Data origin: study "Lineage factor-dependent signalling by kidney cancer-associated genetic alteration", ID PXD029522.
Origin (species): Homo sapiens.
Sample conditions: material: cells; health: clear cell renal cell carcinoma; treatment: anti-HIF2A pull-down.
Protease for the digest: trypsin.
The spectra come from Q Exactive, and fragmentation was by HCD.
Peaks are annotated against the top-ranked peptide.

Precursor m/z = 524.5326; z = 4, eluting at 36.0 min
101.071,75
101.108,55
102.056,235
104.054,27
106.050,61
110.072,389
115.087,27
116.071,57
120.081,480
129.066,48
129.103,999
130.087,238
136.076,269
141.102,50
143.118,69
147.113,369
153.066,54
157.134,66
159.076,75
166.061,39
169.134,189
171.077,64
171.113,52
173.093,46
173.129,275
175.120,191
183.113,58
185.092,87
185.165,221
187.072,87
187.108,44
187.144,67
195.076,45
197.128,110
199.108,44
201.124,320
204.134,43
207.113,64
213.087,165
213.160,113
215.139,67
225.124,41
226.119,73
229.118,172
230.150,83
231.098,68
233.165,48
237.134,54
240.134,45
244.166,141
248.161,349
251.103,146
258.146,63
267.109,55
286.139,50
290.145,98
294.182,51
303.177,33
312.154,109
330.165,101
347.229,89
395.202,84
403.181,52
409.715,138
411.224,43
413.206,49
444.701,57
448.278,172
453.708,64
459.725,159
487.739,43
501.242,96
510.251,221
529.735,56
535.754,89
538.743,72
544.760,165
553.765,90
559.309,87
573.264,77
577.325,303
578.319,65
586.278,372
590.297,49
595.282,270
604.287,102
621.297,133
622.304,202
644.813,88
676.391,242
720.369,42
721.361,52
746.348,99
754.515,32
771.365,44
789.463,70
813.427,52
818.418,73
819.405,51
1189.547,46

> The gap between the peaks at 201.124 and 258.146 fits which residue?
That is a gap of 57.022, so it matches glycine (G) (residue mass 57.021).

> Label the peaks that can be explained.
ion	m/z
y1 +K	147.113
y2 +T	248.161
y3 +V	347.229
y4 +T	448.278
y5 +E	577.325
y6 +V	676.391
y7 +L	789.463
b2 +LS	201.124
b3 +G	258.146
b8++	395.202
b9++ +E	459.725
b10++ +T	510.251
b11++ +S	553.765
b12++ +T	604.287
y1-H2O	129.103
y1-NH3	130.087
y2-NH3++	116.071
y5-H2O	559.309
b2-H2O	183.113
b3-H2O	240.134
b10-H2O++	501.242
b11-H2O++	544.760
b12-H2O	1189.547
b12-H2O++	595.282
b13-H2O++	644.813
a2	173.129
a3	230.150
int VET-H2O	312.154
int VET	330.165
K immonium	101.108
E immonium	102.056
H immonium	110.072

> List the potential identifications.
LSGGHSLHETSTVLVETVTK
Match confidence: 0.99

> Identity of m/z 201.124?
The ion b2 gives the peak at m/z 201.124; it corresponds to the first 2 residues (LS), charge 1+.

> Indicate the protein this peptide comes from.
Filamin-C (FLNC, Q14315), residues 2597 to 2616.